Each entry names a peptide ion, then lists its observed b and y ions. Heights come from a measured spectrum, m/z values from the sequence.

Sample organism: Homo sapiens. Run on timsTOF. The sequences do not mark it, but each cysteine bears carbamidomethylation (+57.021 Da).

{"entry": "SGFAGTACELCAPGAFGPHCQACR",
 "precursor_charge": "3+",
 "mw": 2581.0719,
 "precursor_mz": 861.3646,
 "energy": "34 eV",
 "Mz": [679.298,1110.464,566.742,995.911,292.129,794.832,994.430,1031.429,363.166,915.895,592.273,1081.953,851.374,881.346,714.817,521.235,985.409,493.208,1024.924,534.245,1219.516,420.188,694.276,1154.460,831.335,1145.982,1225.498,1357.589,752.303],
 "intensity": [999,980,955,847,809,790,790,752,734,715,664,569,512,506,493,461,461,443,424,417,411,392,373,335,310,303,272,266,158],
 "ion": ["y12(2+)","y20(2+)","y9(2+)","y17(2+)","b3","y14(2+)","b10","y18(2+)","b4","y16(2+)","b7","y19(2+)","y15(2+)","b9","y13(2+)","b6","y8","y8(2+)","b20(2+)","y4","y22(2+)","b5","y5","b11","y6","y21(2+)","b12","y12","b8"]}

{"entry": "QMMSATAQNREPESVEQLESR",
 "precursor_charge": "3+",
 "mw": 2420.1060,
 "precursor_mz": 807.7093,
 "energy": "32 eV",
 "Mz": [381.193,624.777,1015.967,786.884,886.432,1081.511,761.379,729.863,737.824,587.291,850.914,504.278,650.264,936.956,947.479,1015.991,632.336,860.447,391.147,1173.575,972.474,849.359],
 "intensity": [999,821,803,729,668,656,631,625,545,539,521,496,460,447,429,423,392,362,343,343,306,135],
 "ion": ["y6(2+)","b11(2+)","b18(2+)","y13(2+)","y15(2+)","y19(2+)","y6","y12(2+)","b13(2+)","y10(2+)","y14(2+)","y4","b6","y16(2+)","y8","y18(2+)","y5","y7","b3","y10","y17(2+)","b8"]}

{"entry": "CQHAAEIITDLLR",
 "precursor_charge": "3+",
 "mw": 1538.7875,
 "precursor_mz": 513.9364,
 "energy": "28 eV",
 "Mz": [617.362,810.356,697.272,426.155,730.446,512.748,401.287,365.727,309.184,349.140,516.314,570.261,626.356,1114.647,497.193,288.203,405.682,972.572,843.530,568.230,923.440],
 "intensity": [999,555,449,303,236,206,201,194,174,159,158,133,113,112,91,69,68,58,54,51,50],
 "ion": ["y5","b7","b6","b3","y6","b9(2+)","y3","y6(2+)","y5(2+)","b6(2+)","y4","b10(2+)","y11(2+)","y10","b4","y2","b7(2+)","y8","y7","b5","b8"]}

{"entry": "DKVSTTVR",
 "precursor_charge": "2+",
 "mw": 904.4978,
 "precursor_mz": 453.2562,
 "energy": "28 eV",
 "Mz": [563.315,662.383,244.129,476.283,343.198,632.325,375.235,531.277],
 "intensity": [999,747,228,204,170,165,131,105],
 "ion": ["y5","y6","b2","y4","b3","b6","y3","b5"]}

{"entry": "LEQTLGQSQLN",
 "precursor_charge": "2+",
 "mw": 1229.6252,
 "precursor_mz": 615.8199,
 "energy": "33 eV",
 "Mz": [770.404,857.436,246.145,461.235,646.315,371.193,642.346,243.134,472.240,589.294,860.447,374.203,1117.548,759.400,988.506,585.324,985.495,1098.579],
 "intensity": [999,969,795,726,719,696,636,560,522,447,439,424,401,356,348,303,288,235],
 "ion": ["b7","b8","y2","y4","y6","b3","b6","b2","b4","y5","y8","y3","y10","y7","y9","b5","b9","b10"]}

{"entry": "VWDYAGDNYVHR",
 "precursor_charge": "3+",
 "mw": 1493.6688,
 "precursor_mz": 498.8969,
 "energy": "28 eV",
 "Mz": [466.223,860.401,574.310,635.282,402.193,312.178,807.331,698.307,547.754,605.268,1094.501,688.353,931.438,1209.528,401.182,411.246,564.245,803.379],
 "intensity": [999,979,901,777,731,699,673,653,620,561,548,522,516,359,340,340,320,176],
 "ion": ["y8(2+)","y7","y4","b5","y6(2+)","y2","b7","y11(2+)","y9(2+)","y10(2+)","y9","y5","y8","y10","b3","y3","b4","y6"]}